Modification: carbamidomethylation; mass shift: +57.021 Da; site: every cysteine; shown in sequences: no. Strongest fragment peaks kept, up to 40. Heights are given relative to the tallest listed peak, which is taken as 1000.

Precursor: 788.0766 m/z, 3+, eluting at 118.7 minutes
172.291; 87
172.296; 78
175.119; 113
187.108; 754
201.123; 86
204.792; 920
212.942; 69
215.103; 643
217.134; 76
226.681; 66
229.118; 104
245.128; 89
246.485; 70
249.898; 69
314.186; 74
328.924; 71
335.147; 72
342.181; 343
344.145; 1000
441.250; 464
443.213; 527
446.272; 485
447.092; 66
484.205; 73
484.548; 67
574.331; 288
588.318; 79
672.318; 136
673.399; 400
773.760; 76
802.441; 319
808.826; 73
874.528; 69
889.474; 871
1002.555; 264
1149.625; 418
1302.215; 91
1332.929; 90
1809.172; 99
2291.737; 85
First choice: DVEVVCAPPFVFLSEVQGSLR(me)
Estimated probability: 60%
Measured neutral mass: 2361.208 Da
Peak assignments:
446.27 → y4+
574.33 → y5+ +Q
673.40 → y6+ +V
802.44 → y7+ +E
889.47 → y8+ +S
1002.56 → y9+ +L
1149.63 → y10+ +F
215.10 → b2+ +DV
344.15 → b3+ +E
443.21 → b4+ +V
187.11 → a2+
201.12 → int LS
217.13 → int PF-CO
229.12 → int VE
245.13 → int PF
342.18 → int PPF
441.25 → int PPFV
588.32 → int PPFVF

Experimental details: Cleaved with trypsin. MS instrument: Q Exactive.